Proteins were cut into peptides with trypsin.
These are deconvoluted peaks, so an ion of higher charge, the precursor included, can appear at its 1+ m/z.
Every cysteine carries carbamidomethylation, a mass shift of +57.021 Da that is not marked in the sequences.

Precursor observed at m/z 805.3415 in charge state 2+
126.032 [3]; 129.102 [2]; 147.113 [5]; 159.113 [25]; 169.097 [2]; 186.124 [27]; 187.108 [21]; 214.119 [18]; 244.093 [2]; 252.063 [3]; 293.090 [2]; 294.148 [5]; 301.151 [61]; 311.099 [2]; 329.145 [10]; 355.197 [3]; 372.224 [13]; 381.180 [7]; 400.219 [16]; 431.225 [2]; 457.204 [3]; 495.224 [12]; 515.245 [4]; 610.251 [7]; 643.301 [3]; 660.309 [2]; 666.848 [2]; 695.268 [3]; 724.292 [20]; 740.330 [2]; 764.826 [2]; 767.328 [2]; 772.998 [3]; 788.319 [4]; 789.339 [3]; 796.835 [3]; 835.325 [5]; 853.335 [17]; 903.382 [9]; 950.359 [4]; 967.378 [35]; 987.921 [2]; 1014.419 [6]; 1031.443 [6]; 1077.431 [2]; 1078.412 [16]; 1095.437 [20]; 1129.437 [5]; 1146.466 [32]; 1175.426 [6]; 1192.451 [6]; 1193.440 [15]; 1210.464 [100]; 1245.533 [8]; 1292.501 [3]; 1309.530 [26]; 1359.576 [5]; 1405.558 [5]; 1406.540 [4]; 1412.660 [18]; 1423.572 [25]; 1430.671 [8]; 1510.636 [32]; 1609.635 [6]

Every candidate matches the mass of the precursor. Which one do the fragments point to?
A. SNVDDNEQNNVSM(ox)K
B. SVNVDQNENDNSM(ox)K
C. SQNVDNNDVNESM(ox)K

Selected: B, SVNVDQNENDNSM(ox)K.

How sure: 0.99
Fragment ions:
| m/z | ion |
|---|---|
| 147.113 | y1 +K |
| 294.148 | y2 +M(ox) |
| 381.180 | y3 +S |
| 495.224 | y4 +N |
| 610.251 | y5 +D |
| 724.292 | y6 +N |
| 853.335 | y7 +E |
| 967.378 | y8 +N |
| 1095.437 | y9 +Q |
| 1210.464 | y10 +D |
| 1309.530 | y11 +V |
| 1423.572 | y12 +N |
| 187.108 | b2 +SV |
| 301.151 | b3 +N |
| 400.219 | b4 +V |
| 515.245 | b5 +D |
| 643.301 | b6 +Q |
| 129.102 | y1-H2O |
| 431.225 | y4-CH4SO |
| 789.339 | y7-CH4SO |
| 835.325 | y7-H2O |
| 903.382 | y8-CH4SO |
| 950.359 | y8-NH3 |
| 1031.443 | y9-CH4SO |
| 1077.431 | y9-H2O |
| 1078.412 | y9-NH3 |
| 1146.466 | y10-CH4SO |
| 1192.451 | y10-H2O |
| 1193.440 | y10-NH3 |
| 1245.533 | y11-CH4SO |
| 1292.501 | y11-NH3 |
| 1359.576 | y12-CH4SO |
| 1405.558 | y12-H2O |
| 1406.540 | y12-NH3 |
| 169.097 | b2-H2O |
| 159.113 | a2 |
| 372.224 | a4 |
| 796.835 | precursor-NH3(2+) |
| 186.124 | internal VN-CO |
| 214.119 | internal VN |
| 244.093 | internal DQ |
| 329.145 | internal NVD |
| 457.204 | internal NVDQ |